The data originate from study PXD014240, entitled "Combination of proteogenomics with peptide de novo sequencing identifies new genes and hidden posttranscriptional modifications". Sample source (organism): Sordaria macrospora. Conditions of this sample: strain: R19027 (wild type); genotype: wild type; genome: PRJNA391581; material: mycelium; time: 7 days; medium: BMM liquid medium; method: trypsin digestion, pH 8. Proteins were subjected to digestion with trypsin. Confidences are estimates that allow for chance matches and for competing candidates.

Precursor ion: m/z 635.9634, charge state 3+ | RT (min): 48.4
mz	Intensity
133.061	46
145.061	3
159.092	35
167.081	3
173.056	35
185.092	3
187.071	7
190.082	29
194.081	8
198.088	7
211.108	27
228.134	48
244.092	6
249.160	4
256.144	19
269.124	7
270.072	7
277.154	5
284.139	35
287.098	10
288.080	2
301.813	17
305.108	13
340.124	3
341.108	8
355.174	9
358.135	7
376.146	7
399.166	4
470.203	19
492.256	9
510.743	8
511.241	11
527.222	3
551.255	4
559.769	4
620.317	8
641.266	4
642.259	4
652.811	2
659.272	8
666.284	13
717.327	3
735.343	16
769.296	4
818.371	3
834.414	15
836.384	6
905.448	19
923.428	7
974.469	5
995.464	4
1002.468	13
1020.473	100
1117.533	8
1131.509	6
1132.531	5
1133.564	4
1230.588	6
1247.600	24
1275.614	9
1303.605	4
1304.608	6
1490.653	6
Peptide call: VQPSGIHQDVADPWADGN (90%)
Mods: none; Chemical formula: C82H120N24O29; Mass error: +1.6 ppm; Bond coverage: 6 of 17; Protein match: Tetraspanin Tsp3 (SMACR_08170, A0A8S8ZIQ6); Residues: 401-418; Taxon: Sordaria macrospora; Neutral mass: 1904.868 Da
Fragment annotation: y(1) at 133.061; immonium W at 159.092; y(2)-NH3 at 173.056; y(2) at 190.082; b(2)-NH3 at 211.108; b(2) at 228.134; internal ADG at 244.092; y(3)-H2O at 287.098; y(3)-NH3 at 288.080; y(3) at 305.108; internal PWA at 355.174; y(4)-H2O at 358.135; y(4) at 376.146; internal DPW at 399.166; internal ADPW at 470.203; internal PSGIH at 492.256; internal PWADG at 527.222; internal PSGIHQ at 620.317; y(6)-H2O at 641.266; y(6)-NH3 at 642.259; y(6) at 659.272; b(12)-NH3 at 1230.588; b(12) at 1247.600